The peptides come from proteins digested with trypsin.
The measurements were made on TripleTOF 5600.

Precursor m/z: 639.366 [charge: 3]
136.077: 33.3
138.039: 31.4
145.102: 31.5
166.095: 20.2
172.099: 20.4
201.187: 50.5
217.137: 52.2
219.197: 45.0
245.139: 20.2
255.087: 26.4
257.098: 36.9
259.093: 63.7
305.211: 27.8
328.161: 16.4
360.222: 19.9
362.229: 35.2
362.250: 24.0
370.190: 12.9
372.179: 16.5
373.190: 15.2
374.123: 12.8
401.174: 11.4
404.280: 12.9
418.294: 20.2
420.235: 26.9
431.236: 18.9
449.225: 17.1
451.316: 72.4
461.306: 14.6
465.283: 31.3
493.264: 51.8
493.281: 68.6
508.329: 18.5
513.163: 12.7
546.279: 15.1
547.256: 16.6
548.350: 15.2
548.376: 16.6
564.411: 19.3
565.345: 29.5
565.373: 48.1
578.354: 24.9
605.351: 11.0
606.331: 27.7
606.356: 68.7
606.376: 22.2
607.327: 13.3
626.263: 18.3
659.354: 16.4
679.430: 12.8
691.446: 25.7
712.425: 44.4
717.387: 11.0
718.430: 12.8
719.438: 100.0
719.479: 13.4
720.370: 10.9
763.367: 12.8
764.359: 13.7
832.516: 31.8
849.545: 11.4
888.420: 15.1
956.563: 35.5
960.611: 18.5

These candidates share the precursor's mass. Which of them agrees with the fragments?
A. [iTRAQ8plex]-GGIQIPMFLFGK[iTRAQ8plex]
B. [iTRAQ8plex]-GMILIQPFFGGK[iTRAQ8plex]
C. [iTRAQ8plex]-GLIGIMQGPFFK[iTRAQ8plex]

Option B, [iTRAQ8plex]-GMILIQPFFGGK[iTRAQ8plex]. The number of matched b and y ions is 3 for A, 9 for B and 2 for C.

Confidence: firm, 99%
Fragment annotation:
intact tag	305.211
b(1)	362.229
y(1)	451.316
a(2)	465.283
b(2)	493.281
y(2)	508.329
a(3)	578.354
b(3)	606.356
a(4)	691.446
y(4)	712.425
b(4)	719.438
b(5)	832.516
y(6)	956.563